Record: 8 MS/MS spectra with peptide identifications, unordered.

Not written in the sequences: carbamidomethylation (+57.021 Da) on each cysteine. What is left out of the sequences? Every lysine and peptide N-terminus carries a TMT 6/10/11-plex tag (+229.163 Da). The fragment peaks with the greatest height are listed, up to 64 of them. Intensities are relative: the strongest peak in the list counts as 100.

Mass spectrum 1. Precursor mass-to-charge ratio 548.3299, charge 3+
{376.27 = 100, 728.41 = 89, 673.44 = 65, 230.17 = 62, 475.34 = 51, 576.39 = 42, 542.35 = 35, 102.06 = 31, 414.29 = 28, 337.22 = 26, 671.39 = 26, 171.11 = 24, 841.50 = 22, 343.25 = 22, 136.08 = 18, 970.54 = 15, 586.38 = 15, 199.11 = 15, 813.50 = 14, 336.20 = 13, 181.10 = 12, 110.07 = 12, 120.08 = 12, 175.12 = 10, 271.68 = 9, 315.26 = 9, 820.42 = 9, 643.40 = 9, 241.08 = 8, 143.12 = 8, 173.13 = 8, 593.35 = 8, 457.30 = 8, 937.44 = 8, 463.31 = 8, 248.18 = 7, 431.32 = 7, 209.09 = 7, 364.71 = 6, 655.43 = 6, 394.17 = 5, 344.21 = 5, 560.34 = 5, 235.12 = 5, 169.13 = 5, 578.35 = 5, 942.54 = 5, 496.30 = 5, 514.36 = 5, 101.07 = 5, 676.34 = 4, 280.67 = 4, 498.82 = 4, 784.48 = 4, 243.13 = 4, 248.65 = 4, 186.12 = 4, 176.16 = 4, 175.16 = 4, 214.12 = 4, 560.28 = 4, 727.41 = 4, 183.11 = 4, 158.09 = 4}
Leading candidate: LAQEGLEPTVK [high, 99%]
Calculated mass: 1641.9707 Da; Share of listed intensity explained: 74%; Protein's organism: Mus musculus
Assigned peaks: 376.27: y1+, 475.34: y2+, 576.39: y3+, 673.44: y4+, 337.22: y4++, 343.25: b1+, 414.29: b2+, 542.35: b3+, 671.39: b4+, 728.41: b5+, 841.50: b6+, 970.54: b7+, 655.43: y4-H2O+, 784.48: y5-H2O+, 315.26: a1+, 514.36: a3+, 643.40: a4+, 813.50: a6+, 942.54: a7+, 143.12: internal GL-CO, 171.11: internal GL, 181.10: internal PT-H2O, 199.11: internal PT, 243.13: internal LE, 101.07: Q immonium, 102.06: E immonium, 230.17: intact tag

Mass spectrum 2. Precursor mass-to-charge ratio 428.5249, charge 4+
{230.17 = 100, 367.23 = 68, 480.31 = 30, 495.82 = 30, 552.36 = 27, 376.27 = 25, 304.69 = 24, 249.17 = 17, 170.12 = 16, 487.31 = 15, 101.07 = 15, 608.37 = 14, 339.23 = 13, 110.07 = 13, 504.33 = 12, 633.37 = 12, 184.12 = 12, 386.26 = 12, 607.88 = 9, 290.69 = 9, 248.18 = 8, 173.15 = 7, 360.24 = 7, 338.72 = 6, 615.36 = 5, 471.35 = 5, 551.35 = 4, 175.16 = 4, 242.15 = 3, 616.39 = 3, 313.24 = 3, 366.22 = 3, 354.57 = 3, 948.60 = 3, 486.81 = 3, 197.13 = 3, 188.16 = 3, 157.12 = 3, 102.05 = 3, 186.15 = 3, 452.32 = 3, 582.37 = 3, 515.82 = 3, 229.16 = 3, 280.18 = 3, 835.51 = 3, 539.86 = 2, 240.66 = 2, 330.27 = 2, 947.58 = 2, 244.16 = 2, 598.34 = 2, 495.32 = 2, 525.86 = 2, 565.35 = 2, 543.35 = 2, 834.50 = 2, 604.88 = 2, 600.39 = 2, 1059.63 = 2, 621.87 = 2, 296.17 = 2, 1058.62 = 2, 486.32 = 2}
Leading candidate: HLQLKEQK [high, 99%]
Calculated mass: 1710.0761 Da; Share of listed intensity explained: 77%; Protein's organism: Mus musculus
Assigned peaks: 376.27: y1+, 504.33: y2+, 633.37: y3+, 495.82: y4++, 552.36: y5++, 616.39: y6++, 367.23: b1+, 184.12: b1++, 480.31: b2+, 240.66: b2++, 608.37: b3+, 304.69: b3++, 539.86: b5++, 360.24: b5+++, 487.31: y2-NH3+, 244.16: y2-NH3++, 615.36: y3-H2O+, 486.81: y4-H2O++, 543.35: y5-H2O++, 607.88: y6-NH3++, 296.17: b3-NH3++, 339.23: a1+, 452.32: a2+, 242.15: internal LQ, 471.35: internal LK, 582.37: internal LKE-H2O, 600.39: internal LKE, 101.07: Q immonium, 102.05: E immonium, 110.07: H immonium, 230.17: intact tag

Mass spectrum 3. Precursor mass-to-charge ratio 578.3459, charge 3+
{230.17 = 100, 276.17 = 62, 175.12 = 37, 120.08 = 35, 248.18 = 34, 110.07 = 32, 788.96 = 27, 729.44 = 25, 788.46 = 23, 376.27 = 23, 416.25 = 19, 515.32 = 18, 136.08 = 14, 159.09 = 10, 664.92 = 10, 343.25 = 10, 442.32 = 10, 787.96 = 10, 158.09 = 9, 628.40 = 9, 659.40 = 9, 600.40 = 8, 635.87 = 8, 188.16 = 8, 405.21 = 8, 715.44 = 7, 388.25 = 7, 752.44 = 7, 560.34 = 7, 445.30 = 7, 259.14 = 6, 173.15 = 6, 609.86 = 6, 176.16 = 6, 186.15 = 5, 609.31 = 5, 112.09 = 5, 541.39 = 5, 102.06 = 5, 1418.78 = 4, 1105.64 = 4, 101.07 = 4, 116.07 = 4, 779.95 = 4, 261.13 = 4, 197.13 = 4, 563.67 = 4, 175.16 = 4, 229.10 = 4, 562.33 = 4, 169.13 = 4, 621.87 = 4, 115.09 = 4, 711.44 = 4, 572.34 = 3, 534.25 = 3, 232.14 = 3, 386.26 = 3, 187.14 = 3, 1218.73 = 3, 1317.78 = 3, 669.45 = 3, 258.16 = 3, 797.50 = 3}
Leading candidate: WVLTLKEETR [high, 99%]
Calculated mass: 1732.0289 Da; Share of listed intensity explained: 52%; Protein's organism: Mus musculus
Assigned peaks: 175.12: y1+, 276.17: y2+, 405.21: y3+, 534.25: y4+, 1105.64: y7+, 1218.73: y8+, 609.86: y8++, 1317.78: y9+, 659.40: y9++, 416.25: b1+, 515.32: b2+, 628.40: b3+, 729.44: b4+, 600.40: b6++, 664.92: b7++, 158.09: y1-NH3+, 258.16: y2-H2O+, 259.14: y2-NH3+, 711.44: b4-H2O+, 388.25: a1+, 572.34: parent-H2O+++, 102.06: E immonium, 112.09: R-NH3 immonium, 159.09: W immonium, 230.17: intact tag

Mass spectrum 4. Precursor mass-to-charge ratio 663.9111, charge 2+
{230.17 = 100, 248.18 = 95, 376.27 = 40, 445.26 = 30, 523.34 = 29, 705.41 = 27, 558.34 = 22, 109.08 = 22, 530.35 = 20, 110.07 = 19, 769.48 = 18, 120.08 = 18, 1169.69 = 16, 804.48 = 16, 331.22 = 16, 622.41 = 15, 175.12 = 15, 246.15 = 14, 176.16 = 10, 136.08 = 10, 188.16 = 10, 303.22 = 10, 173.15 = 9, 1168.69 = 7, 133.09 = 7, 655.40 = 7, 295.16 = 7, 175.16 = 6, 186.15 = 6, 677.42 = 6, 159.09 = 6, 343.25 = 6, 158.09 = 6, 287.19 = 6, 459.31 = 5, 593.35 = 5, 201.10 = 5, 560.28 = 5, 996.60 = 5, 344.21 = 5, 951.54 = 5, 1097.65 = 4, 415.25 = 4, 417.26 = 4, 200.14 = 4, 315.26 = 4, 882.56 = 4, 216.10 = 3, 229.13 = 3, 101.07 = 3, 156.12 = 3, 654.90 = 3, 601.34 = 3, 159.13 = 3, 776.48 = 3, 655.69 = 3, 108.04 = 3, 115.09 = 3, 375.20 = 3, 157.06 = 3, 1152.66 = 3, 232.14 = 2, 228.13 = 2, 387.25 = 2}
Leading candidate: TNIFVFK [fairly high, 85%]; alternatively TNLFVFK [very low, 15%]
Mass alone cannot separate the I and L versions.
Calculated mass: 1325.8113 Da; Share of listed intensity explained: 53%
Assigned peaks, assuming the first: 376.27: y1+, 523.34: y2+, 622.41: y3+, 769.48: y4+, 882.56: y5+, 996.60: y6+, 331.22: b1+, 445.26: b2+, 558.34: b3+, 705.41: b4+, 804.48: b5+, 951.54: b6+, 303.22: a1+, 417.26: a2+, 530.35: a3+, 677.42: a4+, 776.48: a5+, 654.90: parent-H2O++, 655.40: parent-NH3++, 375.20: internal NIF, 120.08: F immonium, 230.17: intact tag

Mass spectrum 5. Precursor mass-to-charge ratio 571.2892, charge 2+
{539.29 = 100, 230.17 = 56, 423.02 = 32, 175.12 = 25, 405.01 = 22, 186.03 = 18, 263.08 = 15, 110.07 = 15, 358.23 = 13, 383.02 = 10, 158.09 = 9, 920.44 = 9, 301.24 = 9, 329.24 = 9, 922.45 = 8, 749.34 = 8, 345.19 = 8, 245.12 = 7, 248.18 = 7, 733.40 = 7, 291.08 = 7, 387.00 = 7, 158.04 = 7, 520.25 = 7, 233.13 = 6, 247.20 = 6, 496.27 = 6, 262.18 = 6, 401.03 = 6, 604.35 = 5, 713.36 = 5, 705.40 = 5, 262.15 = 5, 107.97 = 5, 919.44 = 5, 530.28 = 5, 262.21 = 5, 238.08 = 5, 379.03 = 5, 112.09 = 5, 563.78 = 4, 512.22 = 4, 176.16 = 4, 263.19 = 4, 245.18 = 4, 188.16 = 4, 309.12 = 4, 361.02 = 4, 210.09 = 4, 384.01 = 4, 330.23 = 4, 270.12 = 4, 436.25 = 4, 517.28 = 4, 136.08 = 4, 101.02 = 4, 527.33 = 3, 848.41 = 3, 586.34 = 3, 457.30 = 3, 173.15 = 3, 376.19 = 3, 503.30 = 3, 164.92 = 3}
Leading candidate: VSSTEM[+15.9949]SR [fairly high, 90%]
Calculated mass: 1140.5648 Da; Share of listed intensity explained: 43%; Protein's organism: Mus musculus
Assigned peaks: 175.12: y1+, 262.15: y2+, 329.24: b1+, 503.30: b3+, 604.35: b4+, 158.09: y1-NH3+, 245.12: y2-NH3+, 345.19: y3-CH4SO+, 749.34: y7-CH4SO+, 586.34: b4-H2O+, 301.24: a1+, 539.29: parent-CH4SO++, 112.09: R-NH3 immonium, 230.17: intact tag

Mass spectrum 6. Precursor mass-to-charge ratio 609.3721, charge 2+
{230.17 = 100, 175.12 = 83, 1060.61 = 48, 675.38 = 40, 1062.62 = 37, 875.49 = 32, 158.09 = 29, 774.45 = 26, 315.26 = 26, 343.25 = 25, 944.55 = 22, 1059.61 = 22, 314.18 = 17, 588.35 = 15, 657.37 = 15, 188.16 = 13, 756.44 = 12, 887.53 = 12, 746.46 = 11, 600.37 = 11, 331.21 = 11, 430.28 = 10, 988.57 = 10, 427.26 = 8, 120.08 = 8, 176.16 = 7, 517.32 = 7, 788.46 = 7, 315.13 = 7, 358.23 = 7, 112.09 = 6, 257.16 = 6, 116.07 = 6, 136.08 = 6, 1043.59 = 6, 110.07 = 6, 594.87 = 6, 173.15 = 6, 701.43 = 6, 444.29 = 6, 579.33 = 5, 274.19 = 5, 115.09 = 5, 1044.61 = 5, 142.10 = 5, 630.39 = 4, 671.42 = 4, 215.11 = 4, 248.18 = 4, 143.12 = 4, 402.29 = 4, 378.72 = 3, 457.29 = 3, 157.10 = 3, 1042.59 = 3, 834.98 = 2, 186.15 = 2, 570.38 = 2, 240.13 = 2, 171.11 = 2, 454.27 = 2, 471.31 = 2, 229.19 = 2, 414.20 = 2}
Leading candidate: LSSASVLGVR [high, 99%]
Calculated mass: 1216.7342 Da; Share of listed intensity explained: 69%; Protein's organism: Mus musculus
Assigned peaks: 175.12: y1+, 274.19: y2+, 331.21: y3+, 444.29: y4+, 630.39: y6+, 701.43: y7+, 788.46: y8+, 875.49: y9+, 343.25: b1+, 430.28: b2+, 517.32: b3+, 588.35: b4+, 675.38: b5+, 774.45: b6+, 887.53: b7+, 944.55: b8+, 158.09: y1-NH3+, 257.16: y2-NH3+, 314.18: y3-NH3+, 427.26: y4-NH3+, 657.37: b5-H2O+, 756.44: b6-H2O+, 315.26: a1+, 402.29: a2+, 746.46: a6+, 600.37: parent-H2O++, 143.12: internal LG-CO, 157.10: internal GV, 171.11: internal LG, 112.09: R-NH3 immonium, 230.17: intact tag

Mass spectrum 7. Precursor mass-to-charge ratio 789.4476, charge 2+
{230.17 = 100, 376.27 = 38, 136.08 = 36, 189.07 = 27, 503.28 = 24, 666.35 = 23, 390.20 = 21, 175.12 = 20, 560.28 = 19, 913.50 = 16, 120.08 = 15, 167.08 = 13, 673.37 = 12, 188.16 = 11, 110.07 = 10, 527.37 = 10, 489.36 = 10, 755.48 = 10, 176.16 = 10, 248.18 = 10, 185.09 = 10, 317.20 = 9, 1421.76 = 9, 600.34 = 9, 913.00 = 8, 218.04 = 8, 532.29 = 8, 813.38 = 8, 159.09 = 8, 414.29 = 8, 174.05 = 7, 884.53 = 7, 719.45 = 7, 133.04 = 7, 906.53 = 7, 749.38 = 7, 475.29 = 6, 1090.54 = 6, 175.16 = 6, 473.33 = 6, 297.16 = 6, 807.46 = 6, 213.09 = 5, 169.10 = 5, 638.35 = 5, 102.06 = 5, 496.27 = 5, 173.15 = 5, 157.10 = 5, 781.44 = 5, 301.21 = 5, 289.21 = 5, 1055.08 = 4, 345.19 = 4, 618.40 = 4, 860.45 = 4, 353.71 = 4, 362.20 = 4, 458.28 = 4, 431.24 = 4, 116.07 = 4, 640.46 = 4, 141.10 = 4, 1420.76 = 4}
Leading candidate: SNELWTEIK [high, 99%]
Calculated mass: 1576.8867 Da; Share of listed intensity explained: 33%; Protein's organism: Mus musculus
Assigned peaks: 376.27: y1+, 489.36: y2+, 618.40: y3+, 719.45: y4+, 317.20: b1+, 431.24: b2+, 560.28: b3+, 673.37: b4+, 289.21: a1+, 532.29: a3+, 102.06: E immonium, 159.09: W immonium, 230.17: intact tag

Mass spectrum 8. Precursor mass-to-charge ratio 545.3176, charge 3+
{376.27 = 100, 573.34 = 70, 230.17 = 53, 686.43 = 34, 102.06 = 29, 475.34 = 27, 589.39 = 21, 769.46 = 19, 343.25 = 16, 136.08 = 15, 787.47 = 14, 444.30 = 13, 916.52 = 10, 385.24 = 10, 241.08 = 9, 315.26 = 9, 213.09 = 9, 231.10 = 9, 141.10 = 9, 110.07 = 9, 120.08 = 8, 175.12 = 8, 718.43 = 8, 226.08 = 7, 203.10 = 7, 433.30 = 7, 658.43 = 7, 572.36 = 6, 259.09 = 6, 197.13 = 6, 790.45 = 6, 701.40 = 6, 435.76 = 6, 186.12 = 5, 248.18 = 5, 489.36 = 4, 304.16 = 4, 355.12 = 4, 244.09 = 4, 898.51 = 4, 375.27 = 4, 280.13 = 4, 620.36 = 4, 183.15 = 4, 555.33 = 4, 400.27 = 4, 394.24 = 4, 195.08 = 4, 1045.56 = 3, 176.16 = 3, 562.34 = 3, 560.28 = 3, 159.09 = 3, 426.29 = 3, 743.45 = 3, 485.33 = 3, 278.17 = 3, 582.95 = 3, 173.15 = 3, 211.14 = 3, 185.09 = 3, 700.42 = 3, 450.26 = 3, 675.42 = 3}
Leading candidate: ITELTEENVK [high, 99%]
Calculated mass: 1632.9340 Da; Share of listed intensity explained: 75%
Assigned peaks: 376.27: y1+, 475.34: y2+, 589.39: y3+, 718.43: y4+, 343.25: b1+, 444.30: b2+, 573.34: b3+, 686.43: b4+, 787.47: b5+, 916.52: b6+, 1045.56: b7+, 572.36: y3-NH3+, 700.42: y4-H2O+, 701.40: y4-NH3+, 426.29: b2-H2O+, 555.33: b3-H2O+, 769.46: b5-H2O+, 898.51: b6-H2O+, 315.26: a1+, 658.43: a4+, 203.10: internal TE-CO, 213.09: internal TE-H2O, 226.08: internal EN-H2O, 231.10: internal TE, 241.08: internal EE-H2O, 244.09: internal EN, 259.09: internal EE, 102.06: E immonium, 230.17: intact tag

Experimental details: The biological source of the sample is Mus musculus. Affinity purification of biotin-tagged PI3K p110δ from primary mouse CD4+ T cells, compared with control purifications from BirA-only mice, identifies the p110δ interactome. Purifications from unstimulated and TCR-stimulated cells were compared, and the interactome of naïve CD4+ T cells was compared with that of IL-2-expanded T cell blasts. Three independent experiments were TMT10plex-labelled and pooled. Recorded for this sample: material: CD4+ T cell blasts; extract: streptavidin affinity purification; mixed: p110δ-AviTag vs control pull-down, unstimulated vs TCR-stimulated. Enzyme: trypsin. Spectra from Q Exactive Plus, fragmentation method HCD.